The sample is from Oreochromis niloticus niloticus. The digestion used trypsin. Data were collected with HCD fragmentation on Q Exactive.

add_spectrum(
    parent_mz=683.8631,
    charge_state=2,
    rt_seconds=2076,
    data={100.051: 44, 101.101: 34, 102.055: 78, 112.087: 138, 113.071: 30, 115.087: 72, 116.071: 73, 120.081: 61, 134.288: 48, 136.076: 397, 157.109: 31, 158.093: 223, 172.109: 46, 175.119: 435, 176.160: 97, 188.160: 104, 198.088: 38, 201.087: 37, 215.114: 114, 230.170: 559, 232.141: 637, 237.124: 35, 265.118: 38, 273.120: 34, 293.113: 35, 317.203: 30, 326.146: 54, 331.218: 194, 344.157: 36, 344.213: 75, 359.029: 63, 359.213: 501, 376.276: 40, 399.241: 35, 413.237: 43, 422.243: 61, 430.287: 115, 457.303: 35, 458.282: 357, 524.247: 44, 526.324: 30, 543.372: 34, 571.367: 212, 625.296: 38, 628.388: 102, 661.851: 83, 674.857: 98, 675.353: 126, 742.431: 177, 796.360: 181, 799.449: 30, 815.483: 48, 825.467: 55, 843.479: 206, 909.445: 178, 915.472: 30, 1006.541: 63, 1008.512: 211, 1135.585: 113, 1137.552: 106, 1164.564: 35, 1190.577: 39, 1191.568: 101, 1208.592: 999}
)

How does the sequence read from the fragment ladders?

Since the precursor at m/z 683.8631 has charge 2+, its neutral mass is 1365.712 Da.

y series, C-terminal residue first, counted from water plus a proton (19.018):
y1 175.119: +156.101 = R
y2 232.141: +57.022 = G
y4 524.247: +292.106 = a gap (could be E + Y, in either order)
y5 625.296: +101.049 = T
y7 796.360: +171.064 = a gap (could be G + N, in either order)
y8 909.445: +113.085 = L/I
y9 1008.512: +99.067 = V
Interval from the last y ion to the full peptide (MH+): 358.21 = E with the terminal +229.16

b series, reading in from the N-terminus, initial value a proton (1.007):
b1 359.213: +358.206 = E with the terminal +229.16
b2 458.282: +99.069 = V
b3 571.367: +113.085 = L/I
b4 628.388: +57.021 = G
b5 742.431: +114.043 = N
b6 843.479: +101.048 = T
b7 1006.541: +163.062 = Y
b8 1135.585: +129.044 = E
Difference between MH+ less water and the last b ion: 213.12 = a gap (could be G + R, or N + V, in either order)

The matching peptide is (tmt)-EVIGNTYEGR; 1365.709 Da is its calculated mass. Note that the steps do not separate L from I.

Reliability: 99%
Annotated peaks: 232.141 -> y2; 230.170 -> tag ion; 359.213 -> b1; 175.119 -> y1; 136.076 -> imm Y; 458.282 -> b2; 158.093 -> y1-NH3; 571.367 -> b3; 1008.512 -> y9; 843.479 -> b6; 331.218 -> a1; 796.360 -> y7; 909.445 -> y8; 742.431 -> b5; 112.087 -> imm R-NH3; 675.353 -> precursor-NH3++; 430.287 -> a2; 215.114 -> y2-NH3; 1135.585 -> b8; 628.388 -> b4; 674.857 -> precursor-H2O++; 102.055 -> imm E; 1006.541 -> b7; 825.467 -> b6-H2O; 815.483 -> a6; 524.247 -> y4; 265.118 -> internal-TY; 625.296 -> y5; 344.157 -> y3-NH3; 237.124 -> internal-TY-CO; 293.113 -> internal-YE; 273.120 -> internal-GNT; 543.372 -> a3; 157.109 -> y1-H2O